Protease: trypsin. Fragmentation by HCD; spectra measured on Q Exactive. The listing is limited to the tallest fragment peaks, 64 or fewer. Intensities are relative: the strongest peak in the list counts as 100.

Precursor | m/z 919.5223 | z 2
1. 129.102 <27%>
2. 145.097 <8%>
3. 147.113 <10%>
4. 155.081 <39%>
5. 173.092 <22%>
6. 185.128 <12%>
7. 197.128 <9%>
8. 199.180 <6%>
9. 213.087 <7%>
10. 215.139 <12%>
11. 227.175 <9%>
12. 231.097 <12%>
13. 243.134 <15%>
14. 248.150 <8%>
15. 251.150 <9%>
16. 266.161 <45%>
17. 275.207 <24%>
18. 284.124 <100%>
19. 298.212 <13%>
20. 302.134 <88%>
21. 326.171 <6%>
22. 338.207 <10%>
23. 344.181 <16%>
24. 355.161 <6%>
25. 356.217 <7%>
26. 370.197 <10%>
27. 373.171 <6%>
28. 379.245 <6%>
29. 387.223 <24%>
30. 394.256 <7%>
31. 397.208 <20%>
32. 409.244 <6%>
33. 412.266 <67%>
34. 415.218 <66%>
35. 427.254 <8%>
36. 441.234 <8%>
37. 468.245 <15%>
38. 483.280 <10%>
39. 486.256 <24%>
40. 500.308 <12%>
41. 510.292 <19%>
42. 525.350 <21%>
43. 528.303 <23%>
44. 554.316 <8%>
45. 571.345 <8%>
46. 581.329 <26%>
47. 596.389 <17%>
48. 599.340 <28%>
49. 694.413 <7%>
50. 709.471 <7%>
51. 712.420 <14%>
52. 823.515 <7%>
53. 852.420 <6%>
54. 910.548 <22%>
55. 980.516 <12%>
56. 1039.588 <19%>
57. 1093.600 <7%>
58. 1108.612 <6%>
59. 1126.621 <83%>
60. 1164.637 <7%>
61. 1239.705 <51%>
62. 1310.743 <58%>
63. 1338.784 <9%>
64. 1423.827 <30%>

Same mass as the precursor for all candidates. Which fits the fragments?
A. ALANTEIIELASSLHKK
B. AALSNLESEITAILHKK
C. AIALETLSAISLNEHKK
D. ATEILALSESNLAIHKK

Option D.

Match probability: 0.99
Fragment assignments: 129.10 is y1-H2O; 145.10 is a2; 147.11 is y1; 155.08 is b2-H2O; 173.09 is b2; 185.13 is int LA; 199.18 is int IL-CO; 213.09 is int TE-H2O; 215.14 is int EI-CO; 227.18 is int IL; 231.10 is int TE; 243.13 is int EI; 251.15 is int IH; 266.16 is int HK; 275.21 is y2; 284.12 is b3-H2O; 298.21 is int ILA; 302.13 is b3; 326.17 is int TEI-H2O; 338.21 is int EIL-H2O; 344.18 is int TEI; 356.22 is int EIL; 379.25 is int IHK; 387.22 is a4; 394.26 is y3-H2O; 397.21 is b4-H2O; 412.27 is y3; 415.22 is b4; 427.25 is int EILA; 500.31 is a5; 510.29 is b5-H2O; 525.35 is y4; 528.30 is b5; 571.35 is a6; 581.33 is b6-H2O; 596.39 is y5; 599.34 is b6; 694.41 is b7-H2O; 709.47 is y6; 712.42 is b7; 823.52 is y7; 910.55 is y8; 1039.59 is y9; 1108.61 is y10-H2O; 1126.62 is y10; 1239.71 is y11; 1310.74 is y12; 1423.83 is y13